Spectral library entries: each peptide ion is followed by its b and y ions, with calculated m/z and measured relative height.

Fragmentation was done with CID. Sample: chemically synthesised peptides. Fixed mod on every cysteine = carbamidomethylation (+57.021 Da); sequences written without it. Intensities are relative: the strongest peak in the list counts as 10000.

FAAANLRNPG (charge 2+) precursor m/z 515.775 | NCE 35
173.092: 2200 y2; 219.113: 1200 b2; 278.664: 200 y5++; 287.135: 700 y3; 290.150: 1000 b3;
335.685: 200 y6++; 361.187: 1000 b4; 371.204: 500 y7++; 372.711: 400 b7++; 406.722: 1700 y8++;
429.733: 1500 b8++; 442.241: 1899 y9++; 443.236: 3101 y4; 475.230: 1400 b5; 478.259: 10000 b9++;
556.320: 1700 y5; 588.314: 800 b6; 670.363: 5000 y6; 741.400: 1500 y7; 744.415: 1600 b7;
812.437: 2400 y8; 858.458: 3701 b8; 883.474: 300 y9

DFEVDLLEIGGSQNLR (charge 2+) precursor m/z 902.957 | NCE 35
288.203: 300 y2; 392.145: 400 b3; 402.246: 800 y3; 491.214: 400 b4; 530.305: 1100 y4;
600.341: 100 y11++; 606.241: 400 b5; 617.337: 2000 y5; 657.854: 300 y12++; 674.358: 6099 y6;
719.325: 1500 b6; 731.379: 10000 y7; 771.910: 300 y14++; 832.409: 2800 b7; 844.464: 3701 y8;
845.444: 2100 y15++; 961.451: 3799 b8; 973.506: 3501 y9; 1074.535: 6699 b9; 1086.590: 1600 y10;
1131.557: 4199 b10; 1188.578: 1300 b11; 1199.674: 500 y11; 1275.610: 700 b12; 1314.701: 800 y12;
1403.669: 300 b13; 1413.770: 200 y13; 1517.712: 300 b14; 1630.796: 700 b15

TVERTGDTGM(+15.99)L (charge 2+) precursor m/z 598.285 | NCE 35
201.123: 600 b2; 279.137: 400 y2; 336.159: 500 y3; 430.709: 200 b8++; 437.206: 1400 y4;
459.220: 400 b9++; 486.267: 1500 b4; 498.227: 1500 y9++; 532.737: 10000 b10++; 547.761: 500 y10++;
552.233: 2000 y5; 587.315: 800 b5; 609.255: 300 y6; 644.336: 300 b6; 710.303: 1400 y7;
759.363: 2300 b7; 860.411: 2000 b8; 866.404: 400 y8; 917.432: 1400 b9; 995.446: 3501 y9;
1064.468: 700 b10

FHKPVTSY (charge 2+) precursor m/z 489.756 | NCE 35
182.081: 1899 y1; 269.113: 2900 y2; 285.135: 8501 b2; 355.703: 500 b6++; 370.161: 500 y3;
399.219: 2500 b7++; 413.230: 1000 b3; 416.222: 8799 y7++; 469.229: 300 y4; 510.282: 100 b4;
566.282: 1700 y5; 609.351: 1700 b5; 694.377: 10000 y6; 710.398: 1801 b6; 797.430: 1300 b7;
831.436: 400 y7

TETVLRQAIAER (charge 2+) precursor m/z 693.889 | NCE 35
231.098: 300 b2; 304.162: 300 y2; 332.145: 300 b3; 375.199: 600 y3; 414.732: 100 b7++;
422.243: 100 y7++; 431.214: 100 b4; 478.785: 200 y8++; 488.283: 600 y4; 506.793: 100 b9++;
528.320: 400 y9++; 542.311: 200 b10++; 544.298: 100 b5; 559.320: 700 y5; 578.844: 10000 y10++;
606.833: 400 b11++; 643.365: 400 y11++; 687.378: 800 y6; 700.399: 300 b6; 828.457: 200 b7;
899.495: 700 b8; 1012.579: 1600 b9; 1055.632: 200 y9; 1083.616: 1100 b10; 1212.658: 3701 b11

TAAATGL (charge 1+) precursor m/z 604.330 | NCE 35
173.092: 300 b2; 189.123: 200 y2; 244.129: 1899 b3; 290.171: 1700 y3; 315.166: 3899 b4;
361.208: 4099 y4; 416.214: 10000 b5; 432.245: 4500 y5; 473.235: 5898 b6; 503.282: 1100 y6

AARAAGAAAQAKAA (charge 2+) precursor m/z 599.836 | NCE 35
289.187: 400 y3; 356.198: 100 b9++; 360.224: 300 y4; 420.228: 600 b10++; 441.257: 500 b5;
455.746: 500 b11++; 488.283: 100 y5; 519.794: 1000 b12++; 528.799: 300 y12++; 555.312: 10000 b13++;
559.320: 200 y6; 564.318: 400 y13++; 569.315: 300 b7; 640.353: 700 b8; 711.390: 1100 b9;
758.416: 200 y9; 839.448: 2600 b10; 910.485: 5400 b11; 1038.580: 300 b12

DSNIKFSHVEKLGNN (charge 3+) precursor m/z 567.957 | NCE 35
203.066: 571 b2; 317.109: 1428 b3; 387.211: 1714 y7++; 396.698: 286 b7++; 417.209: 571 y4;
430.193: 1428 b4; 465.227: 10000 b8++; 499.257: 857 y9++; 514.762: 3713 b9++; 545.304: 2571 y5;
558.288: 1714 b5; 572.791: 857 y10++; 579.283: 1428 b10++; 636.838: 5711 y11++; 643.330: 857 b11++;
674.347: 8285 y6; 693.380: 3142 y12++; 699.872: 1428 b12++; 705.357: 571 b6; 728.383: 2000 b13++;
750.402: 9714 y13++; 773.415: 6569 y7; 785.405: 3713 b14++; 792.389: 2856 b7; 793.918: 5711 y14++;
929.448: 2000 b8

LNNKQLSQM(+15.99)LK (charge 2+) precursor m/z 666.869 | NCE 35
228.134: 1428 b2; 260.197: 476 y2; 342.177: 952 b3; 407.232: 1904 y3; 470.272: 1428 b4;
496.284: 952 y8++; 535.291: 1904 y4; 537.274: 952 b9++; 553.305: 8569 y9++; 593.816: 1904 b10++;
598.331: 4285 b5; 610.327: 3809 y10++; 622.323: 10000 y5; 711.415: 2856 b6; 735.407: 5713 y6;
798.447: 1428 b7; 863.466: 9521 y7; 926.505: 952 b8; 991.560: 1428 y8; 1073.541: 952 b9;
1105.603: 1428 y9; 1186.625: 1428 b10

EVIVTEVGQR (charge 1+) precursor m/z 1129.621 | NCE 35
342.202: 900 b3; 360.199: 500 y3; 441.271: 3601 b4; 459.267: 10000 y4; 542.318: 600 b5;
588.310: 1500 y5; 671.361: 2600 b6; 689.358: 1500 y6; 770.429: 1899 b7; 788.426: 1000 y7;
827.451: 500 b8; 901.510: 1600 y8; 955.509: 200 b9; 1000.579: 9702 y9